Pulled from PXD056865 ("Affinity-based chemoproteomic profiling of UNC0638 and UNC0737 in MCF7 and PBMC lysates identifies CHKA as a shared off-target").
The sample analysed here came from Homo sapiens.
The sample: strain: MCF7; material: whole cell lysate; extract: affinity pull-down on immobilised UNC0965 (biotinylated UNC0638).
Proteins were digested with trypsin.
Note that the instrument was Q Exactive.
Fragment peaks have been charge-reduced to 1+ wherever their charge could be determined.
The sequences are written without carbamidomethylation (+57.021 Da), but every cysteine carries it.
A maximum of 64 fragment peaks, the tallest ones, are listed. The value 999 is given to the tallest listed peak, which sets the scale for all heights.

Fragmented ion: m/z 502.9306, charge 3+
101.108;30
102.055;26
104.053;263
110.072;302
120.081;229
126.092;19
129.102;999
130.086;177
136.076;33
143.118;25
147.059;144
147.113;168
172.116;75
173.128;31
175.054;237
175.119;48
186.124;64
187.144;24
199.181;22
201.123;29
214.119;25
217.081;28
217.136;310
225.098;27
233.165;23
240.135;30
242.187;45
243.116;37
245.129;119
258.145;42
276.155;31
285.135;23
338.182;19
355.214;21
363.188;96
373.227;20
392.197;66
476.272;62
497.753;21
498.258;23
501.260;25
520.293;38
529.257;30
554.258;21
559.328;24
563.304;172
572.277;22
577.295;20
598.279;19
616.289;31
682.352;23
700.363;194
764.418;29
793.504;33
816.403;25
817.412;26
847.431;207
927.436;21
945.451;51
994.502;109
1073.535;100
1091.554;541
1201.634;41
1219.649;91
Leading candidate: [+43.0058]-MIKPFFHSLSEK, 0.90
PTMs: carbamylation on the N-terminus
Chemical formula: C70H107N17O18S
Calculated monoisotopic mass: 1505.7701 Da
Organism: Homo sapiens
Observed mass: 1505.770 Da
Annotated peaks:
- 101.108: immonium K
- 102.055: immonium E
- 104.053: immonium M
- 110.072: immonium H
- 120.081: immonium F
- 129.102: y1-H2O+
- 130.086: y1-NH3+
- 147.059: a1+
- 147.113: y1+
- 173.128: SL-CO internal
- 175.054: b1+
- 201.123: SL internal
- 217.081: SE internal
- 217.136: PF-CO internal
- 225.098: HS internal
- 242.187: IK internal
- 245.129: PF internal
- 258.145: y2-H2O+
- 276.155: y2+
- 285.135: FH internal
- 338.182: HSL internal
- 363.188: y3+
- 373.227: KPF internal
- 392.197: PFF internal
- 476.272: y4+
- 497.753: y8++
- 498.258: y8++ iso1
- 520.293: KPFF internal
- 529.257: PFFH internal
- 563.304: y5+
- 616.289: PFFHS internal
- 682.352: y6-H2O+
- 700.363: y6+
- 847.431: y7+
- 994.502: y8+
- 1073.535: y9-H2O+
- 1091.554: y9+
- 1201.634: y10-H2O+
- 1219.649: y10+